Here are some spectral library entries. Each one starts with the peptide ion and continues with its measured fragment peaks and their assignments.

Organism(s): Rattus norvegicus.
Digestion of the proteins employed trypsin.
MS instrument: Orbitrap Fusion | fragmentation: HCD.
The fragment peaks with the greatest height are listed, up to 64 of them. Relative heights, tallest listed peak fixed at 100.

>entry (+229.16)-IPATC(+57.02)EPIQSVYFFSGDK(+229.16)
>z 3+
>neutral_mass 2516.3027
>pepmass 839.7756
m/e,Height [%],Ion
120.081,16.6,imm. F
133.043,5.3,imm. C(cam)
136.076,21.9,imm. Y
171.076,3.5,
180.077,3.6,
181.061,6.9,
181.598,4.9,
183.149,37.3,internal PI-CO
198.087,11.1,internal QS-H2O
199.071,9.0,
211.144,11.1,internal PI
216.098,4.1,internal QS
230.170,73.5,cleaved tag
230.176,4.3,
248.181,5.3,
267.149,4.4,
270.145,5.1,internal PAT
283.144,11.9,
290.080,6.3,internal C(+57.02)E
297.156,6.3,
297.694,5.0,
301.207,5.3,
306.208,5.5,
315.259,21.0,a1
332.205,16.9,
339.203,14.6,internal PIQ
343.254,59.3,b1
376.276,51.1,y1
377.710,6.5,
387.133,3.4,internal C(+57.02)EP
405.732,5.7,
408.224,13.1,
414.291,3.3,
426.235,3.7,internal PIQS
430.175,4.4,internal PATC(+57.02)
451.236,6.7,
491.303,10.6,y2
499.763,5.9,
511.344,19.2,b3
531.223,5.3,
548.324,27.3,y3
559.218,12.0,internal PATC(+57.02)E
594.382,7.7,b4-H2O
612.392,25.3,b4
629.419,4.0,
635.356,41.3,y4
656.270,4.6,internal PATC(+57.02)EP
681.413,14.8,
693.364,4.7,
744.427,7.6,a5
757.429,5.9,
772.422,21.5,b5
782.424,33.7,y5
792.433,3.3,
808.478,10.2,
810.456,5.1,
873.469,20.4,a6
901.464,100.0,b6
929.492,20.1,y6
998.516,8.8,b7
1083.607,8.1,a8
1092.555,17.7,y7
1108.575,4.2,
1111.600,19.3,b8
END
P(correct): 0.99

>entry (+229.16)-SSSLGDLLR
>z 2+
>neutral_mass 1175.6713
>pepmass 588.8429
m/e,Height [%],Ion
136.076,3.2,
156.113,3.6,
157.108,1.6,y1-H2O
158.092,6.9,y1-NH3
173.150,1.4,
175.119,38.0,y1
176.160,1.8,
186.153,1.8,
188.160,2.8,
199.180,4.7,internal LL-CO
201.123,1.3,internal SL
227.175,2.5,internal LL
230.170,17.9,cleaved tag
248.181,2.3,
271.176,8.1,y2-NH3
286.140,4.5,internal LGD
288.203,4.2,y2
289.207,4.6,a1
293.674,1.3,
317.202,7.5,b1
331.190,1.3,
366.250,2.8,
376.240,2.3,a2
376.276,2.5,
384.261,3.6,y3-NH3
399.224,1.3,internal LGDL
401.287,50.8,y3
404.235,5.2,b2
411.271,1.4,
463.272,2.6,a3
473.256,4.0,b3-H2O
491.267,16.3,b3
499.288,2.1,y4-NH3
516.314,1.7,y4
558.345,2.3,
567.833,1.4,
573.336,3.5,y5
576.356,3.7,a4
579.838,6.1,precursor-H2O²⁺
604.351,7.8,b4
661.372,8.9,b5
678.398,2.1,
686.419,2.7,y6
687.351,1.9,
704.414,4.6,
746.389,1.3,
758.389,2.7,b6-H2O
769.440,1.3,
773.451,5.0,y7
776.399,100.0,b6
800.435,1.6,
860.483,8.2,y8
889.483,21.7,b7
929.504,1.6,
947.515,11.4,
988.542,1.3,
1000.541,2.5,
1001.532,5.2,
1002.560,2.6,b8
1004.540,3.1,
1018.551,24.2,
1019.551,29.5,
1021.562,15.8,
1022.559,17.2,
END
P(correct): 0.99

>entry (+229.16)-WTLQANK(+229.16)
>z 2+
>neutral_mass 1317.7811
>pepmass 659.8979
m/e,Height [%],Ion
136.076,3.0,
173.149,6.0,
175.156,2.5,
176.159,4.3,
176.166,1.3,
181.599,1.6,
186.153,5.7,
187.144,2.1,
188.160,7.4,
199.108,1.2,
229.167,2.1,
229.186,1.2,
230.170,100.0,cleaved tag
230.177,4.1,
248.181,10.4,
313.244,2.7,
330.270,1.4,
343.197,1.5,internal TLQ
376.276,18.6,y1
388.255,14.9,a1
416.250,27.1,b1
473.271,4.6,
473.293,2.2,y2-NH3
473.959,1.1,
477.324,2.9,
489.303,6.1,a2
490.319,15.2,y2
499.287,4.0,b2-H2O
517.298,27.6,b2
544.329,1.2,y3-NH3
558.361,1.1,
561.356,23.6,y3
586.357,3.1,
602.387,5.5,a3
612.371,3.9,b3-H2O
630.382,16.2,b3
637.885,1.8,
647.408,4.6,
650.893,1.9,precursor-H2O²⁺
651.385,2.7,precursor-NH3²⁺
671.403,1.9,y4-H2O
672.389,7.2,y4-NH3
689.413,18.8,y4
730.446,6.5,a4
758.440,22.3,b4
763.386,1.3,
801.484,1.7,a5
802.499,12.6,y5
829.477,9.9,b5
859.521,1.4,
885.534,1.3,y6-H2O
886.520,1.7,y6-NH3
903.547,19.5,y6
943.521,5.3,b6
944.505,5.1,
961.530,5.4,
1089.626,7.3,
1116.640,1.2,
1142.654,1.4,
1143.640,3.6,
1146.647,3.6,
1160.665,13.2,
1161.662,13.2,
1163.672,14.0,
END
P(correct): 0.99